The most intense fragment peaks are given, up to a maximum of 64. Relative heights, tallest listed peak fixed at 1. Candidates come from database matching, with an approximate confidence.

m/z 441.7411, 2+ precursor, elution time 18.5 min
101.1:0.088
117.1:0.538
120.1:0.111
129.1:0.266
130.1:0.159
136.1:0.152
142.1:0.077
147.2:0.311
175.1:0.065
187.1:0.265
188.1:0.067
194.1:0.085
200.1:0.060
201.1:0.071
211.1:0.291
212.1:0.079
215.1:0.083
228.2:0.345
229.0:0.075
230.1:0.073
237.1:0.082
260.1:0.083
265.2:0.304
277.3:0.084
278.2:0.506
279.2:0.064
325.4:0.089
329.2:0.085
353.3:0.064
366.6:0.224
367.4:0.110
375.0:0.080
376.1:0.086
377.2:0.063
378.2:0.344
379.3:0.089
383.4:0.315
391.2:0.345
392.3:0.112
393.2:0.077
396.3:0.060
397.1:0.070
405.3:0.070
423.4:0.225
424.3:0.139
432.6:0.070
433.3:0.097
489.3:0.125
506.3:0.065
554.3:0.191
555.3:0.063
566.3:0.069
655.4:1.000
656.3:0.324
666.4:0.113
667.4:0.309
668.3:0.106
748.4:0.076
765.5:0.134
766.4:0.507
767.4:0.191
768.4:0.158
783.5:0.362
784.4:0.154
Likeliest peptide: VQTYLMK (0.99)
Mods: none | Chemical formula: C40H67N9O11S | Matched intensity: 42% | Bonds covered: 6 of 6 | Source protein: Peptidoglycan-binding domain 1 protein (Ccel_2188, B8I4M6) | Position in protein: 332-338 | Measured neutral mass: 881.468 Da
Fragment matches: y1-H2O (129.1); imm(Y) (136.1); y1 (147.2); a2 (200.1); b2-NH3 (211.1); b2 (228.2); y2-H2O (260.1); y2 (278.2); b3 (329.2); y3 (391.2); y4 (554.3); y4 M+1 (555.3); y5 (655.4); y5 M+1 (656.3); y6-H2O (765.5); y6 (783.5); y6 M+1 (784.4)

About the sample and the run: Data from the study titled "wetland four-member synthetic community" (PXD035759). A four-species synthetic wetland community (cellulolytic fermenter, sulfate reducer, hydrogenotrophic and acetoclastic methanogens) was grown on cellulose for 7 days, with or without daily sulfate addition, to study cross-feeding and the response to sulfate intrusion. Cell pellets lysed in SDS/DTT buffer at 60 °C, TCA/acetone precipitation, filter-aided sample preparation with Trypsin/LysC digestion; 2D-LC-MS/MS, label-free, on an Orbitrap instrument. The sample: organism: Ruminiclostridium cellulolyticum + Desulfovibrio vulgaris + Methanospirillum hungatei + Methanosaeta concilii; strain: H10 + Hildenborough + JF-1 + GP6; material: cells (quad-culture cell pellet); medium: modified VM medium with 10 g/L cellulose. Proteins were digested with trypsin. Fragmentation: HCD; instrument: LTQ Orbitrap Elite. Fragments were measured at unit resolution, so match them within 0.5 m/z.